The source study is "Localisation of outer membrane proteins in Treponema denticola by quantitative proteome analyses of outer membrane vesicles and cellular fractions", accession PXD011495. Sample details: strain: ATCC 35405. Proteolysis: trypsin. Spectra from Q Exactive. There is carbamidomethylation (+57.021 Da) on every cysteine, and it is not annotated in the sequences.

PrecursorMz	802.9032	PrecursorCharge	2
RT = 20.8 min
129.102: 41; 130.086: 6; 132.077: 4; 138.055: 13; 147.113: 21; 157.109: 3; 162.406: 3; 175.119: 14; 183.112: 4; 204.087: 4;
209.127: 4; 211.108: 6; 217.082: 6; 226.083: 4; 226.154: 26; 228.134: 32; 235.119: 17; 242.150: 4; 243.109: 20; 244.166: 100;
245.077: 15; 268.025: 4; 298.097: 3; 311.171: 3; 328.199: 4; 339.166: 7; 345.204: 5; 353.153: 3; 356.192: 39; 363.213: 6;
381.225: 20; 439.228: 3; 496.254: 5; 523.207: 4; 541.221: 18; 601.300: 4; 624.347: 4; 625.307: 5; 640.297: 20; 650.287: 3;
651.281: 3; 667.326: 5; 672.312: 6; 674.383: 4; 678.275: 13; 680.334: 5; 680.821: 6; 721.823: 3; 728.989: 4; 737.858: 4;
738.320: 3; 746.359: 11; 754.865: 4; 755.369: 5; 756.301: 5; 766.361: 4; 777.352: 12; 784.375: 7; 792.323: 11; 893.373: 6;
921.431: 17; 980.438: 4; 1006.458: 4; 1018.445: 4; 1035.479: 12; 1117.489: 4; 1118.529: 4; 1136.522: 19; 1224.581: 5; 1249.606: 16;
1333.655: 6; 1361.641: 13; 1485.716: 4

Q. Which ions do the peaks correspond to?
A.
147.113  y1 +K
244.166  y2 +P
381.225  y3 +H
496.254  y4 +D
624.347  y5 +K
784.375  y6 +C
921.431  y7 +H
1035.479  y8 +N
1136.522  y9 +T
1249.606  y10 +L
625.307  y10^2
746.359  y12^2 +NQ
228.134  b2 +IN
356.192  b3 +Q
1224.581  b10
1361.641  b11 +H
129.102  y1-H2O
130.086  y1-NH3
226.154  y2-H2O
363.213  y3-H2O
766.361  y6-H2O
1018.445  y8-NH3
1118.529  y9-H2O
680.334  y11-H2O^2
680.821  y11-NH3^2
211.108  b2-NH3
339.166  b3-NH3
672.312  b11-H2O^2
328.199  a3
235.119  int. HP
242.150  int. QL
243.109  int. NQ
298.097  int. HC
541.221  int. HCKD

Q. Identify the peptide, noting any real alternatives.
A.
* INQLTNHCKDHPK, probability 0.99